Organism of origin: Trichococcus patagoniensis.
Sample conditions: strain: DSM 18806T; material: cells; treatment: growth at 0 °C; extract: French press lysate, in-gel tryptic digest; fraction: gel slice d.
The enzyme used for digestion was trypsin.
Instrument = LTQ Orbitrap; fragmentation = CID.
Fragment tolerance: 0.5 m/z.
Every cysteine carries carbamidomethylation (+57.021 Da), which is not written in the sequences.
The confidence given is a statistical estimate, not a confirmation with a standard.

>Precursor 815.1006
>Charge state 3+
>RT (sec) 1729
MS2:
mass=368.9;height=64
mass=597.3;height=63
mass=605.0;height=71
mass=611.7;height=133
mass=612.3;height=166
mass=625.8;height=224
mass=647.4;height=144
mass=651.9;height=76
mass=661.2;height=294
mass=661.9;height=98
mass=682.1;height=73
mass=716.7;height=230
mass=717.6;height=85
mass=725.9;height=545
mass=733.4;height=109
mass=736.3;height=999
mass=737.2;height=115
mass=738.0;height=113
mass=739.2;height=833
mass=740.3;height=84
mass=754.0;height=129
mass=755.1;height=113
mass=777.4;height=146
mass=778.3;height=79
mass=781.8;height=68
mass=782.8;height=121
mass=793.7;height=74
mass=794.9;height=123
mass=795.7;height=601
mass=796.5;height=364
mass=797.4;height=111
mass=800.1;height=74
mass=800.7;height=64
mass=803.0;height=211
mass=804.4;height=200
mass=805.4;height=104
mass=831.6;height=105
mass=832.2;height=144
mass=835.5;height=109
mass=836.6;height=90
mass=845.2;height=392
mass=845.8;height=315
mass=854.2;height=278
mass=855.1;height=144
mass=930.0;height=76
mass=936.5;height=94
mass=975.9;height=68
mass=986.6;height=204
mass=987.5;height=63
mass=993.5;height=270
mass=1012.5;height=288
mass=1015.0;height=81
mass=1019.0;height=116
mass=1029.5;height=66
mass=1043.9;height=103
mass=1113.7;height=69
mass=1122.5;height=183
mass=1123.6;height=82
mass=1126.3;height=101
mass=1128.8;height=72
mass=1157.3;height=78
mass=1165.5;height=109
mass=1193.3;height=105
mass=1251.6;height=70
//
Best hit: LN(deam)GADIARAETHAEGTVPLHTLR
How sure: 95%
Calculated mass: 2442.2615 Da | Mass error: +7.5 ppm | Bonds covered: 13 of 22 | From protein: Small ribosomal subunit protein uS3 (rpsC, A0A2T5IP89) | Taxon: Trichococcus patagoniensis | Residues whose order the peaks leave open: G3-A4, A7-E10, P18-R23
Peak assignments:
368.9	y6(2+)
597.3	y11(2+)
625.8	b12(2+)
661.2	b13(2+)
716.7	y13(2+) or b14-18(2+)
725.9	b14(2+)
736.3	y6
737.2	y6 isotope
739.2	y21(3+)
795.7	b16-18(2+)
835.5	y7
845.8	b17-18(2+) or b17-17(2+)
930.0	y17(2+)
936.5	y8
986.6	y18(2+)
993.5	y9
1012.5	b10
1019.0	b20-18(2+)
1043.9	y19(2+)
1113.7	b11
1122.5	y10
1123.6	y10 isotope
1165.5	y22(2+)